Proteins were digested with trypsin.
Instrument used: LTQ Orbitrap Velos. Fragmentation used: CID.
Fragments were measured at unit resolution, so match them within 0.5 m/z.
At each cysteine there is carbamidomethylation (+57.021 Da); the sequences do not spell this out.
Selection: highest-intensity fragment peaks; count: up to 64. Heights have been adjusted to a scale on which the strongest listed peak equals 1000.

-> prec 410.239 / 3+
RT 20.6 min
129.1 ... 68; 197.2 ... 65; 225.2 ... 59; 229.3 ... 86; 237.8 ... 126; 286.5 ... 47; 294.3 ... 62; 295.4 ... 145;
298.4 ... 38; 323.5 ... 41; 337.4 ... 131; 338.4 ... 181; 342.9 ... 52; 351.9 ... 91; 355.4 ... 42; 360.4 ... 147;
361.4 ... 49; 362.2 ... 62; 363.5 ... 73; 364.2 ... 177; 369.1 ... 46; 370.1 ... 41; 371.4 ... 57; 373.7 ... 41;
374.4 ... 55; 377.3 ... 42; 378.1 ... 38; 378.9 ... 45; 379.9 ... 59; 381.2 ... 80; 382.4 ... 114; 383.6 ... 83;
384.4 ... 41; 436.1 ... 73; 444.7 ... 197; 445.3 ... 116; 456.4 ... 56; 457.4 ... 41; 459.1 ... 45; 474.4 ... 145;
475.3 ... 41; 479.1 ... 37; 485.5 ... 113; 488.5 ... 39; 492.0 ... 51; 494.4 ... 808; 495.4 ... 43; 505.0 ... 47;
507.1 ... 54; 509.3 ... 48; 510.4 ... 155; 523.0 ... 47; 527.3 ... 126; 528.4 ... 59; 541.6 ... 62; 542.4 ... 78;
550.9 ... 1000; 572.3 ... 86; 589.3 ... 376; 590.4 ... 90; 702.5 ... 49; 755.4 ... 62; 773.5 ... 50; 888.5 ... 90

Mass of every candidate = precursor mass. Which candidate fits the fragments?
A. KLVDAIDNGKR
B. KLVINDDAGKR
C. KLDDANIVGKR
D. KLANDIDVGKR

The peptide is KLVDAIDNGKR (A).

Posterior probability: 0.99
Peak annotations: 225.2 b2-17; 237.8 y4^2; 295.4 y5^2; 351.9 y6^2; 360.4 y3; 361.4 y3+i; 444.7 y8^2; 456.4 b4; 474.4 y4; 475.3 y4+i; 485.5 y9-18^2; 494.4 y9^2; 509.3 b5-18; 510.4 b5-17; 527.3 b5; 528.4 b5+i; 550.9 y10^2; 572.3 y5-17; 589.3 y5; 590.4 y5+i; 702.5 y6; 755.4 b7; 773.5 y7; 888.5 y8